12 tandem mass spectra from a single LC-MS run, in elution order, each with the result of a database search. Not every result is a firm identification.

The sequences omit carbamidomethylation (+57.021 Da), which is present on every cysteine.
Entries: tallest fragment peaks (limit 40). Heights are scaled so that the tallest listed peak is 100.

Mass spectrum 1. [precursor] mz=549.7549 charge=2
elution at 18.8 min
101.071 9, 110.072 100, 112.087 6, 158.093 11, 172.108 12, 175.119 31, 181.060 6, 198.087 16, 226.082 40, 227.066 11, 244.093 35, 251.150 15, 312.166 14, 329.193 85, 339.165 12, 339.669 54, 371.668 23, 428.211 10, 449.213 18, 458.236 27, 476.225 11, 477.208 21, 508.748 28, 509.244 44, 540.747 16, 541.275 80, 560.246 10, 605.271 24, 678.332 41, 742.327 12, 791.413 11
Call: QDIHM(+15.99)EPGR
How sure: 0.98
PTMs: oxidation on M5
Formula: C44H71N15O16S
Precursor mass error: +2.6 ppm
Backbone bonds with an ion: 6 of 8
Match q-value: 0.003
Source protein: Acetyl-coenzyme A synthetase (acsA, Q31NI7)
Organism: Synechococcus elongatus
Fragment assignments: 110.072 [imm H], 329.193 [y3], 541.275 [y5-CH4SO], 339.669 [y6-CH4SO(2+)], 678.332 [y6-CH4SO], 226.082 [b2-H2O], 244.093 [b2], 175.119 [y1], 458.236 [y4], 605.271 [y5], 371.668 [y6(2+)], 477.208 [b4-NH3], 540.747 [p-H2O(2+)], 251.150 [int. IH], 312.166 [y3-NH3], 742.327 [y6], 339.165 [b3-H2O], 158.093 [y1-NH3], 791.413 [y7-CH4SO], 476.225 [b4-H2O], 227.066 [b2-NH3], 428.211 [y7(2+)], 101.071 [a1], 112.087 [imm R-NH3]

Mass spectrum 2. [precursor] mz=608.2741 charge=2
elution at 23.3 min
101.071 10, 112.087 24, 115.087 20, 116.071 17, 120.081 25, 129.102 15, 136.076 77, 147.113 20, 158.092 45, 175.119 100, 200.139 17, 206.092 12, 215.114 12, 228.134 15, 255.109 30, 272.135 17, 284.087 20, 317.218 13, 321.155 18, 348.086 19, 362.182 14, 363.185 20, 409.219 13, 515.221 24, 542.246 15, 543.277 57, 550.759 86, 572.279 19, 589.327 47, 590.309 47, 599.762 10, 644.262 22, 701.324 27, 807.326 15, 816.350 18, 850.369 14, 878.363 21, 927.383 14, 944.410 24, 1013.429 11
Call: no confident match

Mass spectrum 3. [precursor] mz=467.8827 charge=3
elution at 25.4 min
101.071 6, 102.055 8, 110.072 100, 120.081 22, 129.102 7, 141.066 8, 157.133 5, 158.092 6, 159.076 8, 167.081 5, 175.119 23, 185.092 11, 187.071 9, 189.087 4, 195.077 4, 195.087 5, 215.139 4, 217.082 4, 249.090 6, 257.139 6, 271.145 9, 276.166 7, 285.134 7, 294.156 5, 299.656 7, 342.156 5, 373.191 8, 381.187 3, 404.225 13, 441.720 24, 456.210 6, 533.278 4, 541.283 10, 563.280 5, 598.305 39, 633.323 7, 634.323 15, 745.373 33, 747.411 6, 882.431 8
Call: none found

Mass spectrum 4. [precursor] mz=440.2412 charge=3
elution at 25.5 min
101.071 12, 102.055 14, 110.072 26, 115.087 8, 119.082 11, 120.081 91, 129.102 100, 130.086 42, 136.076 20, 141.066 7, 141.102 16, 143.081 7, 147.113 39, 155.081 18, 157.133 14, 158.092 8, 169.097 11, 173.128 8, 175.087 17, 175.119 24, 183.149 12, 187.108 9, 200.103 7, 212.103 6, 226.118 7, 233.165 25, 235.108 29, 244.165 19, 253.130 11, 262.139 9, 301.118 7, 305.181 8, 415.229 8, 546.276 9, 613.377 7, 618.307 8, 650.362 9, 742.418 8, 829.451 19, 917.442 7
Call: KVDFSENRPVK
How sure: 0.90
PTMs: none
Formula: C58H95N17O18
Precursor mass error: -1.8 ppm
Backbone bonds with an ion: 5 of 10
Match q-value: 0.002
Source protein: Penicillin V acylase. Cysteine peptidase. MEROPS family C59 (Synpcc7942_2150, Q31L89)
Organism: Synechococcus elongatus
Fragment assignments: 129.102 [y1-H2O], 120.081 [imm F], 130.086 [y1-NH3], 147.113 [y1], 829.451 [y7], 102.055 [imm E], 546.276 [y9(2+)], 415.229 [y7(2+)], 742.418 [y6], 613.377 [y5]

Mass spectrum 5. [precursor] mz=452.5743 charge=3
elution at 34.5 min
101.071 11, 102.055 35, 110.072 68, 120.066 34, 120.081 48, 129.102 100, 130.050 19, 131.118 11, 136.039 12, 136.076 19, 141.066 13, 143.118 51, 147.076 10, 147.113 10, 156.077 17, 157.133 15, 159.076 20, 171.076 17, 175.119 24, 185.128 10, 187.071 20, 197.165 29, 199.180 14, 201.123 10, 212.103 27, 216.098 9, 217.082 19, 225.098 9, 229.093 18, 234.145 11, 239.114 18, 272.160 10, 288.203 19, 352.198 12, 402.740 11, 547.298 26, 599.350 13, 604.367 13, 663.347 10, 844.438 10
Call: not identified

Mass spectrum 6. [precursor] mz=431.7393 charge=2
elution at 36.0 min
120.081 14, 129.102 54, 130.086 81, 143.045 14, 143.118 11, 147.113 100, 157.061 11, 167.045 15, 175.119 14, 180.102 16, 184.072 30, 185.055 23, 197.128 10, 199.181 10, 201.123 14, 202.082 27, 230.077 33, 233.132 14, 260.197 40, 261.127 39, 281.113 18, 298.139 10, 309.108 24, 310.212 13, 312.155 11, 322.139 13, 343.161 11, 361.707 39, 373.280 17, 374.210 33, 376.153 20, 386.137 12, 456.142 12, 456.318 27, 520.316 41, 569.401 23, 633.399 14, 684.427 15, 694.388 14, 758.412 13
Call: unidentified

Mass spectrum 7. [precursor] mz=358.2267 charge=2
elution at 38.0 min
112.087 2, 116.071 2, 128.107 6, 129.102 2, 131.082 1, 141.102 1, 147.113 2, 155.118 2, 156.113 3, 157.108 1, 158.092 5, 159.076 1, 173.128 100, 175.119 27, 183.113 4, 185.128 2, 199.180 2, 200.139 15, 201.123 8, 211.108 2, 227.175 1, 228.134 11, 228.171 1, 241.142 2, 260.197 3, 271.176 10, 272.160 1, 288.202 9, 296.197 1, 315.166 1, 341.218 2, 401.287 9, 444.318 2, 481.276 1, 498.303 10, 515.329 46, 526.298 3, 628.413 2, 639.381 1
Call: SIGLGIR
How sure: 0.45
Could also be: SIGGLIR (0.05)
The order of two neighbouring residues is in doubt.
Fragment assignments (first sequence): 173.128 [a2], 515.329 [y5], 175.119 [y1], 228.134 [int. GLG], 271.176 [y2-NH3], 498.303 [y5-NH3], 288.202 [y2], 201.123 [b2], 158.092 [y1-NH3], 183.113 [b2-H2O], 628.413 [y6], 341.218 [int. IGLG], 112.087 [imm R-NH3], 157.108 [y1-H2O]

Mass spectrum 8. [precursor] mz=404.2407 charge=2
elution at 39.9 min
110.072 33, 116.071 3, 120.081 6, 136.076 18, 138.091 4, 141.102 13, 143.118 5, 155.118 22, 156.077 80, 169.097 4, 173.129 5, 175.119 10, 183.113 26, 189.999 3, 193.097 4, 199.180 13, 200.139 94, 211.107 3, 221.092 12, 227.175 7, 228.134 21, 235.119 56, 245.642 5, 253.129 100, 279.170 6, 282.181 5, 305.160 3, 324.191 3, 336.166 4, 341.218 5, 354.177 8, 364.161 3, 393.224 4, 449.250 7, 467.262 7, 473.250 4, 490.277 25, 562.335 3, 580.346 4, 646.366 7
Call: no reliable match

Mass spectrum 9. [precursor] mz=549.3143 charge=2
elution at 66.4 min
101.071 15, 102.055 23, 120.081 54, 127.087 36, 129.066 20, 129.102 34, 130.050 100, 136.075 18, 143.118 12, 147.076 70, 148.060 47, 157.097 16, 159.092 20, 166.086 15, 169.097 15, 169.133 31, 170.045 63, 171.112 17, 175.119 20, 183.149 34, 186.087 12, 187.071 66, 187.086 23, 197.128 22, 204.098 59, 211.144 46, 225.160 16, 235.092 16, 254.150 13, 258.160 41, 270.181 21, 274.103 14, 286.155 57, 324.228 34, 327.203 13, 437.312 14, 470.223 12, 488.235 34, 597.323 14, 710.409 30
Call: no peptide assigned

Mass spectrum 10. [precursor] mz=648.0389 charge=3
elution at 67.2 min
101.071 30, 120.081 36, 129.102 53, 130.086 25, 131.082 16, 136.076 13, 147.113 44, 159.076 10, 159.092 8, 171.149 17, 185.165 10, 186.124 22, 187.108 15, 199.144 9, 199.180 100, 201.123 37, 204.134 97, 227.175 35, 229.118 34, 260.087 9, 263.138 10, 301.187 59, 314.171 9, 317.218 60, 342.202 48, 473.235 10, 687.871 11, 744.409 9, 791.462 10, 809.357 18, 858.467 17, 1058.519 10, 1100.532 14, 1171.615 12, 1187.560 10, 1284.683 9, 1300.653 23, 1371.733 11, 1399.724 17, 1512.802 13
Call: unassigned

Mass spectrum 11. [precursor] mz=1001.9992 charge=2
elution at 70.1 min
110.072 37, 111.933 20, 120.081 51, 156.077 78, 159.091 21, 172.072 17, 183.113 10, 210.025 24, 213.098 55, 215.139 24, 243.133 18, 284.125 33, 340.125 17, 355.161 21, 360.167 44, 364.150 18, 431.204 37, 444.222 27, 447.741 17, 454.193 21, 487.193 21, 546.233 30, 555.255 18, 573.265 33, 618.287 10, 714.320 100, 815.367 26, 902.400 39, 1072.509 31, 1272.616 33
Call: no reliable match

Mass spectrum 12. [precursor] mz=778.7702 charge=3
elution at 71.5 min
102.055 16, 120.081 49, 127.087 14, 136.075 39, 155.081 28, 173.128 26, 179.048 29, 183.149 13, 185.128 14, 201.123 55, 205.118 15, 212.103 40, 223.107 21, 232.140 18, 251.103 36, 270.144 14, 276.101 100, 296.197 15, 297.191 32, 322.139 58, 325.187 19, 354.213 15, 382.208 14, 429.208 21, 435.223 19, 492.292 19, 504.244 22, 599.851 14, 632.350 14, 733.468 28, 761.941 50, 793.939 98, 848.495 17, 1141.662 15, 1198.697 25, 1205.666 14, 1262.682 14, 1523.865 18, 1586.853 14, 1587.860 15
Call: LSISYAIPGGLGPLM(+15.99)DKLFLGR
How sure: 0.90
PTMs: oxidation on M15
Formula: C108H176N26O29S
Precursor mass error: +3.0 ppm
Backbone bonds with an ion: 8 of 21
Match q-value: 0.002
Source protein: Coenzyme Q-binding protein COQ10 START domain-containing protein (Synpcc7942_1511, Q31N28)
Organism: Synechococcus elongatus
Fragment assignments: 793.939 [y15(2+)], 322.139 [int. SYA], 201.123 [b2], 761.941 [y15-CH4SO(2+)], 120.081 [imm F], 212.103 [int. PGG], 136.075 [imm Y], 733.468 [y6], 173.128 [a2], 1198.697 [y11-CH4SO], 504.244 [int. LM(+15.99)DK], 492.292 [y4], 325.187 [int. IPGG], 435.223 [int. ISYA], 232.140 [y2], 848.495 [y7], 1587.860 [y15 M+1], 296.197 [b3-H2O], 1141.662 [y10-CH4SO], 1205.666 [y10], 382.208 [int. PGGLG], 1262.682 [y11], 1586.853 [y15]

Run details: The analysed material came from Synechococcus elongatus PCC 7942 = FACHB-805. Isolated thylakoid membranes digested in-solution with trypsin (Rapigest, ammonium bicarbonate), C18 StageTip desalting; nanoLC-MS/MS on a Q Exactive in data-dependent top-10 mode; label-free quantification in Progenesis QI. Experimental condition: strain: PCC 7942; material: isolated thylakoid membranes; genotype: wild type; medium: BG11; treatment: growth light (40 µmol photons m-2 s-1); time: 14 days. Enzyme: trypsin. The instrument was Q Exactive.